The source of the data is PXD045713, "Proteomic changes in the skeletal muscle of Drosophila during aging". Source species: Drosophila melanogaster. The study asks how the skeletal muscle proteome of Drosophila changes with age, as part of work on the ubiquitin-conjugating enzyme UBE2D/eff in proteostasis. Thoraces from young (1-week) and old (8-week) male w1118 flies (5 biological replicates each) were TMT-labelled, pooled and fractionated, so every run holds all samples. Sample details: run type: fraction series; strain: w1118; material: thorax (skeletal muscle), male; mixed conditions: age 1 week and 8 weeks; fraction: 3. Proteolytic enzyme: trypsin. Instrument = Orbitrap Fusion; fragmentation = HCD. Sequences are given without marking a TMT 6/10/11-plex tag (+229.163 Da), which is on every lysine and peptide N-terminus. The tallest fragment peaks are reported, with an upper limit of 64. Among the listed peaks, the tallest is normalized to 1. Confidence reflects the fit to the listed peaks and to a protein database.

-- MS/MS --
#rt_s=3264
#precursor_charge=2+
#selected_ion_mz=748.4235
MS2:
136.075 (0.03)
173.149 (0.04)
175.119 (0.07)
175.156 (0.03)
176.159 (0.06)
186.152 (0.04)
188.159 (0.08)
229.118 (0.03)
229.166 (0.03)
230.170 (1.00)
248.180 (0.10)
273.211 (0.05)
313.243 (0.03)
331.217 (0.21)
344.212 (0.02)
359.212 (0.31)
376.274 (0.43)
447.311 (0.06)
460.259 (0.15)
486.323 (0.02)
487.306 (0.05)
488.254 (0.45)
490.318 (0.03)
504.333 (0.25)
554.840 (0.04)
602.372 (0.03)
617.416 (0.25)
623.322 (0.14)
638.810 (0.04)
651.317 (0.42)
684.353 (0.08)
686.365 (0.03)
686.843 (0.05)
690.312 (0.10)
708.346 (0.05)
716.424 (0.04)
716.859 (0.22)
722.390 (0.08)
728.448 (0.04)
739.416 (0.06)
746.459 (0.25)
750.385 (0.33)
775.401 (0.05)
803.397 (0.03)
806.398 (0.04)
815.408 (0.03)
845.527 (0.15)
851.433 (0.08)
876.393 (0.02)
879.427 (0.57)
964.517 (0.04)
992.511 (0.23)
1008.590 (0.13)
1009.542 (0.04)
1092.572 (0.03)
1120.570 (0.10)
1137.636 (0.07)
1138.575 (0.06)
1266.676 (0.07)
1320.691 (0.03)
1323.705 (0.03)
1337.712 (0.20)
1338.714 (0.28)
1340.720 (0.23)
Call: EEYVELQK
Est. probability: 99%
Modified residues: only the fixed ones; Mass error: -0.7 ppm; Bonds covered: 7 of 7; Protein match: GEO05642p1 (wrm1, Q9VS49); Position in protein: 150-157; Protein's organism: Drosophila melanogaster; Order not shown by the fragments: none
Marked peaks:
376.274 → y1
504.333 → y2
617.416 → y3
746.459 → y4
845.527 → y5
1008.590 → y6
1137.636 → y7
359.212 → b1
488.254 → b2
651.317 → b3
750.385 → b4
879.427 → b5
992.511 → b6
1120.570 → b7
486.323 → y2-H2O
487.306 → y2-NH3
728.448 → y4-H2O
331.217 → a1
460.259 → a2
623.322 → a3
722.390 → a4
851.433 → a5
964.517 → a6
1092.572 → a7
739.416 → prec-H2O^2
229.118 → int. VE
136.075 → imm Y
230.170 → tag ion